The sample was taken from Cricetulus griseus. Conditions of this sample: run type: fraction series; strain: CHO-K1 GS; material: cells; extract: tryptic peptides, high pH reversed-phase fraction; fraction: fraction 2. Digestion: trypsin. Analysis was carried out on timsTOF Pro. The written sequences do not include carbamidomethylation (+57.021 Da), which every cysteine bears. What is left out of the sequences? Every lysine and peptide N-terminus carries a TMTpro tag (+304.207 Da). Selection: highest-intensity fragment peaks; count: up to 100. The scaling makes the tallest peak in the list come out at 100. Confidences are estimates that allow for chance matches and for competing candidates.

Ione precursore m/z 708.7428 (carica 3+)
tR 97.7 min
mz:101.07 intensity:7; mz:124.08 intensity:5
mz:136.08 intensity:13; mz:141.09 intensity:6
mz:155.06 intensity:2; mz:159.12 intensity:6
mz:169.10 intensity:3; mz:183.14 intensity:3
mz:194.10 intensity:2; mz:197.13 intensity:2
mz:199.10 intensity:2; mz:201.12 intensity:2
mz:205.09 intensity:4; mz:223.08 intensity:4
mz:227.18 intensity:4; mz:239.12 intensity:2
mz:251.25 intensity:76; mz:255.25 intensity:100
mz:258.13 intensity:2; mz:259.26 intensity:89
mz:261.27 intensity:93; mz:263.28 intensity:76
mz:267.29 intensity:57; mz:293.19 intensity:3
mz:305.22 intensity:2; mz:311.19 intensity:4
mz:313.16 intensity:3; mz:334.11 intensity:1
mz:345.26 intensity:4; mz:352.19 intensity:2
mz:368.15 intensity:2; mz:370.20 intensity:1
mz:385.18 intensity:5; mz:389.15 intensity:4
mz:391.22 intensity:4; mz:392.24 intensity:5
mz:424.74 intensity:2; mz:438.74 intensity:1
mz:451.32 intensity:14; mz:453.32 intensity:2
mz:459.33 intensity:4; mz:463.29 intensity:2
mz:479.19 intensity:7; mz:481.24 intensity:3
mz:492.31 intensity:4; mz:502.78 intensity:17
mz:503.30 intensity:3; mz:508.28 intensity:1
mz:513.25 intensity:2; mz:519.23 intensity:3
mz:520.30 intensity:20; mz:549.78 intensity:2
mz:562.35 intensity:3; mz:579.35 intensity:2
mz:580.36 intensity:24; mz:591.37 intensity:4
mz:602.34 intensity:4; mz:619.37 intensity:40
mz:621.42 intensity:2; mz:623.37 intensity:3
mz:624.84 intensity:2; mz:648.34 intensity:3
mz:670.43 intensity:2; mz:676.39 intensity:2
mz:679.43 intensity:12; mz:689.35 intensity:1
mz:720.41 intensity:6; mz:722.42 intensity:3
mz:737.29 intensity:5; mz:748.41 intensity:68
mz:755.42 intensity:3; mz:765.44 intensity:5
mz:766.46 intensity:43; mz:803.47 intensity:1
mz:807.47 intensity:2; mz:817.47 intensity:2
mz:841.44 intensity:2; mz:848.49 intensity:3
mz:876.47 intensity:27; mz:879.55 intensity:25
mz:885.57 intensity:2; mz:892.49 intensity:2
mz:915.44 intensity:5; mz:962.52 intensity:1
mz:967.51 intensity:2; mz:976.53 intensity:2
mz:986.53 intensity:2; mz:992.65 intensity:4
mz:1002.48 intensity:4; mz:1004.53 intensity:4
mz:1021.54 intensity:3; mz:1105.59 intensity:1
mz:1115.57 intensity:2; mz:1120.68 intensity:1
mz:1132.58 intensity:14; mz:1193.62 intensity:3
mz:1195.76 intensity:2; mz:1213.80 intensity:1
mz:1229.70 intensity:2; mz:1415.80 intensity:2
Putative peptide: SQVEQQQLISVEK (very high, 99%)
Modifications: only the fixed ones | Monoisotopic mass: 2123.2083 Da | Error: -0.8 ppm | Backbone bonds with an ion: 12 of 12 | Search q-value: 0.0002
Fragment annotation:
305.22 → whole tag
370.20 → int. QQL
385.18 → int. QQQ
392.24 → b_1
451.32 → y_1
492.31 → a_2
520.30 → b_2
562.35 → y_2-H2O
580.36 → y_2
591.37 → a_3
602.34 → b_3-NH3
619.37 → b_3
679.43 → y_3
748.41 → b_4
766.46 → y_4
876.47 → b_5
879.55 → y_5
976.53 → a_6
986.53 → b_6-H2O
1004.53 → b_6
1115.57 → b_7-NH3
1120.68 → y_7
1132.58 → b_7